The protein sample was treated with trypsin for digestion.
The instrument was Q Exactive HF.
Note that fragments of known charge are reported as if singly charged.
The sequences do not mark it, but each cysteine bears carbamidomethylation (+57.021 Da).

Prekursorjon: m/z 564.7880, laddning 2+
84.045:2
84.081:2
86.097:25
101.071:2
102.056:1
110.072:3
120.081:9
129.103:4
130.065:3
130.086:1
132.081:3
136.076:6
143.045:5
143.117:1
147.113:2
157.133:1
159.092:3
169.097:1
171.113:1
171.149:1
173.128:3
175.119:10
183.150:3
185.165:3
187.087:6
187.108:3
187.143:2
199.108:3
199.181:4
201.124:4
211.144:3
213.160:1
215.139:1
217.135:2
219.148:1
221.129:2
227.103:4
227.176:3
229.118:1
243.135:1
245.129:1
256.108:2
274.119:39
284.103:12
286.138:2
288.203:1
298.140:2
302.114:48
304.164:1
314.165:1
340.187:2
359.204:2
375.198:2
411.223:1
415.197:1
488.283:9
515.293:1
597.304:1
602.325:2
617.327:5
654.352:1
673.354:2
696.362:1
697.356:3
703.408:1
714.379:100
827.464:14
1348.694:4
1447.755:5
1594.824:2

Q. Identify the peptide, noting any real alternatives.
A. DWLPELAER (high, 99%)

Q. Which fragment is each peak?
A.
| m/z | ion |
|---|---|
| 84.05 | immonium E-H2O |
| 86.10 | immonium L/I |
| 102.06 | immonium E |
| 159.09 | immonium W |
| 175.12 | y1 |
| 183.15 | internal-LP-CO |
| 199.11 | internal-PE-CO |
| 211.14 | internal-LP |
| 215.14 | internal-EL-CO |
| 227.10 | internal-PE |
| 243.14 | internal-EL |
| 274.12 | a2 |
| 284.10 | b2-H2O |
| 302.11 | b2 |
| 304.16 | y2 |
| 340.19 | internal-LPE |
| 375.20 | y3 |
| 411.22 | internal-PELA |
| 415.20 | b3 |
| 488.28 | y4 |
| 617.33 | y5 |
| 696.36 | y6-H2O |
| 697.36 | y6-NH3 |
| 714.38 | y6 |
| 827.46 | y7 |

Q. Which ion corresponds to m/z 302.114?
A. m/z 302.114 corresponds to b2, i.e. the first 2 residues (DW), charge 1+.

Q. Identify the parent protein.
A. methylmalonate-semialdehyde dehydrogenase (CoA acylating) (SMACR_04851, A0A8S8ZY10), residues 381 to 389.

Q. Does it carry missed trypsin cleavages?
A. It has none.